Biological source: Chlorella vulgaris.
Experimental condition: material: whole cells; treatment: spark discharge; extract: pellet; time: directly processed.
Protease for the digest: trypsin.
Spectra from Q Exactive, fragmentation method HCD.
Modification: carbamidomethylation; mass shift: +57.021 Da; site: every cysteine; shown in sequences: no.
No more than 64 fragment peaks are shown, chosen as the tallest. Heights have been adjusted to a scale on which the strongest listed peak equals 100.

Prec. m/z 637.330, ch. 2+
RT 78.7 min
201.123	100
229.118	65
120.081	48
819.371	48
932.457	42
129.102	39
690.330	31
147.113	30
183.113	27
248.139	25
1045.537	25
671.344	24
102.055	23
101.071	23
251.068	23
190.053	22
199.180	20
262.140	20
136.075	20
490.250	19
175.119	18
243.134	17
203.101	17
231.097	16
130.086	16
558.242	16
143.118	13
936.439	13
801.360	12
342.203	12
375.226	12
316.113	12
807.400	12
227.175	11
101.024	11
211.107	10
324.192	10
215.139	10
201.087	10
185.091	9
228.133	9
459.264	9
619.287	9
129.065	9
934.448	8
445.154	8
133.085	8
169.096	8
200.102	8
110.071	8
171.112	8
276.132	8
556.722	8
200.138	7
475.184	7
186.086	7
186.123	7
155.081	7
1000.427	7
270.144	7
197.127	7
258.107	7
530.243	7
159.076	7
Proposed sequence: EVILEAEDIDK
Estimated probability: 99%
Modifications: none | Chemical formula: C55H92N12O22 | Calculated monoisotopic mass: 1272.6449 Da | Backbone bonds with an ion: 9 of 10 | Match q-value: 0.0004 | Source protein: Chlorophyll a-b binding protein, chloroplastic (D9Q98_008852, A0A9D4TIS0) | Residues: 240-250 | Organism: Chlorella vulgaris | Precursor neutral mass: 1272.645 Da
Ions assigned: 102.06 a_1, 129.10 y_1-18, 130.09 y_1-17, 147.11 y_1, 199.18 internal-IL-28, 201.09 internal-EA, 201.12 a_2, 211.11 b_2-18, 215.14 internal-LE-28, 227.18 internal-IL, 229.12 b_2, 243.13 internal-LE, 262.14 y_2, 316.11 internal-AED, 324.19 b_3-18, 342.20 b_3, 375.23 y_3, 445.15 internal-EAED, 490.25 y_4, 619.29 y_5, 690.33 y_6, 801.36 y_7-18, 819.37 y_7, 932.46 y_8, 1045.54 y_9